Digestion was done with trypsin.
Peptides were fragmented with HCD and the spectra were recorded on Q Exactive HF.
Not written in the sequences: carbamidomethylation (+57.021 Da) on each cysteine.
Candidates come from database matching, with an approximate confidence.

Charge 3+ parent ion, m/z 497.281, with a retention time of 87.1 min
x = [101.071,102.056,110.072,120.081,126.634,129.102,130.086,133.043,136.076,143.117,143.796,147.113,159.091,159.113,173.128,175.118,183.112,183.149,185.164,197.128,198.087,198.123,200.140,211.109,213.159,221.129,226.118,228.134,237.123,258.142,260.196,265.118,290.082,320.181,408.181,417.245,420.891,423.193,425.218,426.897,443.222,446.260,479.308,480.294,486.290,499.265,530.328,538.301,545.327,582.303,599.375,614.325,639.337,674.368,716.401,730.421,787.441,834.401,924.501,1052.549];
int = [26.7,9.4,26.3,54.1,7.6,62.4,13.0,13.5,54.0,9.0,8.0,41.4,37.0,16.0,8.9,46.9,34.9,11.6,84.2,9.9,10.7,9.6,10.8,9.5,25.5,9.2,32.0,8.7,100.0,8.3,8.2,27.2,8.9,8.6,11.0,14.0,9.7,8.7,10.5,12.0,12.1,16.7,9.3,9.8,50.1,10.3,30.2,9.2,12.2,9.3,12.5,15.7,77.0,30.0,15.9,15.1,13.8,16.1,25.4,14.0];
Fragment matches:
- 175.118: y1+
- 417.245: y3+
- 530.328: y4+
- 716.401: y5+
- 787.441: y6+
- 924.501: y7+
- 1052.549: y8+
- 639.337: y10++
- 213.159: b2+
- 582.303: y9-NH3++
- 185.164: a2+
- 101.071: immonium Q
- 102.056: immonium E
- 110.072: immonium H
- 159.091: immonium W
Best match: IVPQQHAWILER
Match confidence: 99%
Other contenders: none in contention
Modifications: none
Chemical formula: C69H108N20O17
Monoisotopic mass: 1488.8201 Da
Neutral mass: 1488.821 Da
Order taken from the database: I1-V2, P3-Q4, L10-E11